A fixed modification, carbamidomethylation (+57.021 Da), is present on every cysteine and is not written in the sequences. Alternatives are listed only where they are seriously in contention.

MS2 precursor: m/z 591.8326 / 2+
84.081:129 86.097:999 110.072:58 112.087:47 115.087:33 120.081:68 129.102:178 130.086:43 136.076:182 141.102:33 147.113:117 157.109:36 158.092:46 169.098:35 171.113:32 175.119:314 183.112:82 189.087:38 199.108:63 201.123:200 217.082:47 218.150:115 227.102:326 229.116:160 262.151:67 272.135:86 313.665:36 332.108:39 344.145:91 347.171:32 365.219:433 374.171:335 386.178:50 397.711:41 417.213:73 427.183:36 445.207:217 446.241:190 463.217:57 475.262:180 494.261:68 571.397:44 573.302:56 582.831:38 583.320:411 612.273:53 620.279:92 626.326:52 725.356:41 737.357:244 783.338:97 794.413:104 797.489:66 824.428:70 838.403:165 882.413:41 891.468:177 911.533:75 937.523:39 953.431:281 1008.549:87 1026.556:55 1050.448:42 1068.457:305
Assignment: RDNPELVLAR (very strong)
Modified residues: none
Error: -0.9 ppm
Bond coverage: 7 of 9
Neutral mass: 1181.651 Da
Fragment annotation:
84.081 129 none
86.097 999 immonium L/I
110.072 58 none
112.087 47 immonium R-NH3
115.087 33 none
120.081 68 none
129.102 178 none
130.086 43 none
136.076 182 none
141.102 33 none
147.113 117 none
157.109 36 y1-H2O
158.092 46 y1-NH3
169.098 35 none
171.113 32 none
175.119 314 y1
183.112 82 none
189.087 38 none
199.108 63 none
201.123 200 none
217.082 47 none
218.150 115 none
227.102 326 none
229.116 160 none
262.151 67 none
272.135 86 b2
313.665 36 none
332.108 39 none
344.145 91 none
347.171 32 none
365.219 433 none
374.171 335 none
386.178 50 b3
397.711 41 none
417.213 73 none
427.183 36 none
445.207 217 none
446.241 190 none
463.217 57 none
475.262 180 none
494.261 68 none
571.397 44 y5
573.302 56 none
582.831 38 precursor-H2O(2+)
583.320 411 precursor-NH3(2+)
612.273 53 b5
620.279 92 none
626.326 52 none
725.356 41 b6
737.357 244 none
783.338 97 none
794.413 104 none
797.489 66 y7
824.428 70 b7
838.403 165 none
882.413 41 none
891.468 177 none
911.533 75 y8
937.523 39 none
953.431 281 none
1008.549 87 b9
1026.556 55 y9
1050.448 42 none
1068.457 305 none
Looks chimeric with: IDDTFDNVSR (2+), giving 229.12 b2; 262.15 y2; 344.15 b3; 475.26 y4; 737.36 y6; 838.40 y7; 953.43 y8; 1068.46 y9

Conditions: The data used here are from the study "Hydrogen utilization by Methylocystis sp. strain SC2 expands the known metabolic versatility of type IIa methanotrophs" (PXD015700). This sample is of Methylocystis hydrogenophila origin. Experimental condition: strain: SC2; material: cells. Cleavage enzyme: trypsin. The data come from Q Exactive.